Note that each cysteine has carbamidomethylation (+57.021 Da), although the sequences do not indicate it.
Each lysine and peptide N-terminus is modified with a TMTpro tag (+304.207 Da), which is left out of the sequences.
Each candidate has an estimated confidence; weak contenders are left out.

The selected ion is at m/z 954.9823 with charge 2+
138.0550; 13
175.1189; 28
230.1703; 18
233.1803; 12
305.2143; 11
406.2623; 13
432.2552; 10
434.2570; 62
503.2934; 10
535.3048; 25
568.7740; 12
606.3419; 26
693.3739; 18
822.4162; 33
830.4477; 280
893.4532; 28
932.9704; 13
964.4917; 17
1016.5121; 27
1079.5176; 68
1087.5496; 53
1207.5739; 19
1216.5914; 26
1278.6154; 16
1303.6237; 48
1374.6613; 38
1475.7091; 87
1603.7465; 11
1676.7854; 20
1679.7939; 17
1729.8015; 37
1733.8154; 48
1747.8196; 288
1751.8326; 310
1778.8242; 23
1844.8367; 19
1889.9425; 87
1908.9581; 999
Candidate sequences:
1. ETASEAADGAAQASGLR - 99%
Mass error: -0.5 ppm | Matched intensity: 68% | Cleavages seen: 13 of 16 | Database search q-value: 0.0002 | Protein: Nucleoprotein TPR (Tpr, A0A8L2UNA6) | Protein positions: 21-37 | Neutral mass: 1907.950 Da | Order taken from the database: G9-A10, S14-L16
Assigned peaks: [(175.1189, "y1+"), (305.2143, "intact tag"), (406.2623, "a1+"), (432.2552, "y4+"), (434.2570, "b1+"), (503.2934, "y5+"), (535.3048, "b2+"), (606.3419, "b3+"), (693.3739, "b4+"), (822.4162, "b5+"), (830.4477, "y9+"), (893.4532, "b6+"), (964.4917, "b7+"), (1016.5121, "y11+"), (1079.5176, "b8+"), (1087.5496, "y12+"), (1207.5739, "b10+"), (1216.5914, "y13+"), (1278.6154, "b11+"), (1303.6237, "y14+"), (1374.6613, "y15+"), (1475.7091, "y16+"), (1603.7465, "b15-H2O+"), (1908.9581, "p+")]

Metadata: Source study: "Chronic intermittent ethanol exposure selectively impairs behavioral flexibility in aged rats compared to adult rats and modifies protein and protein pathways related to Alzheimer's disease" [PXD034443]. The sample was obtained from Rattus norvegicus. Sample details: material: hippocampus; time: aged (70 weeks old at start); tmt mix: ethanol gavage and water gavage rats; fraction: 8. Peptides were generated by digestion with trypsin. Data acquired on Q Exactive HF.